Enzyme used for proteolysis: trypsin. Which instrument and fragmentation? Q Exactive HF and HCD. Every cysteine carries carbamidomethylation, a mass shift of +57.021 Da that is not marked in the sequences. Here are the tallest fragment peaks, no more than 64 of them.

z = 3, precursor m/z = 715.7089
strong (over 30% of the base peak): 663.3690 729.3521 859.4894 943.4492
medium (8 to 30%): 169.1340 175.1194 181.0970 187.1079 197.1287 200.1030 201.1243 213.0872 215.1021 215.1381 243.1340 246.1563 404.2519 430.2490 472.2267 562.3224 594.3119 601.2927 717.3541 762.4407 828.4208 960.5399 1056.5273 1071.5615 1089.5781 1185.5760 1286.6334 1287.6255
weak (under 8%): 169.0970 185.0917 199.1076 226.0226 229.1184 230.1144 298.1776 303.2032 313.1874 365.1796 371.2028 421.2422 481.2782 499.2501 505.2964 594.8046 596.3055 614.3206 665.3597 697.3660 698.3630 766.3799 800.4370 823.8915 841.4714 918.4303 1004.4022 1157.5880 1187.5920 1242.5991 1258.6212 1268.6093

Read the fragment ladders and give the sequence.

Precursor m/z 715.7089 at 3+ works out to 2144.105 Da neutral mass.

y ions in order from the C-terminus, measured from water plus a proton (19.018):
y? 303.2032: +284.1854 = a gap that fits K + R (order open)
y? 404.2519: +101.0487 = T
y? 505.2964: +101.0445 = T
y? 562.3224: +57.0260 = G
y? 663.3690: +101.0466 = T
y? 762.4407: +99.0717 = V
y? 859.4894: +97.0487 = P
y? 960.5399: +101.0505 = T
y? 1089.5781: +129.0382 = E
Last y ion to MH+: 1055.53 = a stretch of undetermined residues

b fragments, read from the N-terminus, starting with one proton (1.007):
b2 215.1021: +214.0948 = a gap that fits D + V (order open)
b3 371.2028: +156.1007 = R
b5 601.2927: +230.0899 = a gap that fits E + T, or M + V (order open)
b6 729.3521: +128.0594 = Q
b7 828.4208: +99.0687 = V
b8 943.4492: +115.0284 = D
b9 1056.5273: +113.0781 = L/I
b10 1185.5760: +129.0487 = E
b11 1286.6334: +101.0574 = T

Combined: (214.0948 Da)R(230.0899 Da)QVDLETPVTGTT(284.1854 Da). These steps give only the mass of each gap. Leu and Ile weigh the same, so both are written L.

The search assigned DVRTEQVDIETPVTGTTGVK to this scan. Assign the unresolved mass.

- DV: calculated 214.095, observed 214.0948
- TE: calculated 230.090, observed 230.0899
- GVK: calculated 284.185, observed 284.1854
Peptide mass: 2144.096 Da (calculated).

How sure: firm
Peak labels: 169.1340 -> internal-PV-CO, 181.0970 -> internal-TP-H2O, 187.1079 -> a2, 197.1287 -> internal-PV, 199.1076 -> internal-TP, 201.1243 -> internal-VT, 215.1021 -> b2, 215.1381 -> internal-IE-CO, 229.1184 -> internal-DI, 243.1340 -> internal-IE, 298.1776 -> internal-TPV, 303.2032 -> y3, 365.1796 -> b6(2+), 371.2028 -> b3, 404.2519 -> y4, 421.2422 -> y9-H2O(2+), 430.2490 -> y9(2+), 472.2267 -> b8(2+), 505.2964 -> y5, 562.3224 -> y6, 601.2927 -> b5, 663.3690 -> y7, 729.3521 -> b6, 762.4407 -> y8, 828.4208 -> b7, 841.4714 -> y9-H2O, 859.4894 -> y9, 943.4492 -> b8, 960.5399 -> y10, 1056.5273 -> b9, 1071.5615 -> y11-H2O, 1089.5781 -> y11, 1157.5880 -> a10, 1185.5760 -> b10, 1258.6212 -> a11, 1268.6093 -> b11-H2O, 1286.6334 -> b11, 1287.6255 -> b11 13C